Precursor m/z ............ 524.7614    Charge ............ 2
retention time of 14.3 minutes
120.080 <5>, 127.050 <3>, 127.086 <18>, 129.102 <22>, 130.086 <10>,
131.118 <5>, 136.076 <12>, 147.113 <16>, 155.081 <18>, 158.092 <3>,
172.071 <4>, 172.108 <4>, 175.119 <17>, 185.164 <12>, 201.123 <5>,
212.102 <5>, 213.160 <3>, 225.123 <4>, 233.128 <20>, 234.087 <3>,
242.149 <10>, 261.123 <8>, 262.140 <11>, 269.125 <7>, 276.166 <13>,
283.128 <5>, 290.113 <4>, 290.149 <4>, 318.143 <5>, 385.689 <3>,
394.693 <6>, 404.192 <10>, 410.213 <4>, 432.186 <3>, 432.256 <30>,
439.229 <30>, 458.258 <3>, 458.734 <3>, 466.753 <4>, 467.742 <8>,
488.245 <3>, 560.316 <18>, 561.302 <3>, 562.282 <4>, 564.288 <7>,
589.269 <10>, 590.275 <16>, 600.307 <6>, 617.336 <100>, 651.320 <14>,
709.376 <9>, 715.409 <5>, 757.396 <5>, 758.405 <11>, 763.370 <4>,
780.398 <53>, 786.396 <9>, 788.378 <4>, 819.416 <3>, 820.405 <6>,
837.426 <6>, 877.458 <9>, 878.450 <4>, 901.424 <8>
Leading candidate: GGGPYGQGVTR
Match probability: 99%
Also possible: none close
Mods: none
Theoretical neutral mass: 1047.5098 Da
Share of listed intensity explained: 60%
Residues whose order the peaks leave open: G8-V9
Marked peaks: 175.12 = y1 | 276.17 = y2 | 432.26 = y4 | 560.32 = y5 | 617.34 = y6 | 780.40 = y7 | 877.46 = y8 | 439.23 = y8++ | 467.74 = y9++ | 172.07 = b3 | 269.13 = b4 | 432.19 = b5 | 158.09 = y1-NH3 | 600.31 = y6-NH3 | 763.37 = y7-NH3 | 458.73 = y9-H2O++ | 404.19 = a5 | 127.09 = int GP-CO | 155.08 = int GP | 201.12 = int VT | 212.10 = int GGP | 233.13 = int PY-CO | 261.12 = int PY | 318.14 = int GPY | 136.08 = Y immonium

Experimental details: The sample material stems from Arabidopsis thaliana. Digestion protease: trypsin. The instrument in this experiment was Orbitrap Exploris 480; ions were fragmented by HCD.